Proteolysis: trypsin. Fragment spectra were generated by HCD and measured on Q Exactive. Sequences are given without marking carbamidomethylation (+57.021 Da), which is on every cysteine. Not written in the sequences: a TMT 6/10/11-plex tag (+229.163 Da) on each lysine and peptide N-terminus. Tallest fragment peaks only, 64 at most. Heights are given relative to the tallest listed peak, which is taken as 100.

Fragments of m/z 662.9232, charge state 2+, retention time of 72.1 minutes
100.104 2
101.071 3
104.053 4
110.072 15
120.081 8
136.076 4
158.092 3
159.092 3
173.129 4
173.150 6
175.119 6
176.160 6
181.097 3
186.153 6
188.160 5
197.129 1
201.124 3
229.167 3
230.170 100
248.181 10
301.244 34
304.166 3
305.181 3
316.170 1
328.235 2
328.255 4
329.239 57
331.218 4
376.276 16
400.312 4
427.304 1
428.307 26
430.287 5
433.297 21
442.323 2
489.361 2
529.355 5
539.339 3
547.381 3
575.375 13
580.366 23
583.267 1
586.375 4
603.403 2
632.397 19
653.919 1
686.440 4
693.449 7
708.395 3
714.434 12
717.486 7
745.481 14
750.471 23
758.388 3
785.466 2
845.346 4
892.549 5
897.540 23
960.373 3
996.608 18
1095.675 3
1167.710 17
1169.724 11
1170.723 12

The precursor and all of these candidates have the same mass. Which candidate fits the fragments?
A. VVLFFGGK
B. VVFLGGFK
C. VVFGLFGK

Option C, VVFGLFGK.

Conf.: 99%
Fragment ions:
y1: 376.28
y2: 433.30
y3: 580.37
y4: 693.45
y5: 750.47
y6: 897.54
y7: 996.61
b1: 329.24
b2: 428.31
b3: 575.38
b4: 632.40
b5: 745.48
b6: 892.55
a1: 301.24
a2: 400.31
a3: 547.38
a5: 717.49
precursor-H2O++: 653.92
int. VFG: 304.17
imm F: 120.08
intact tag: 230.17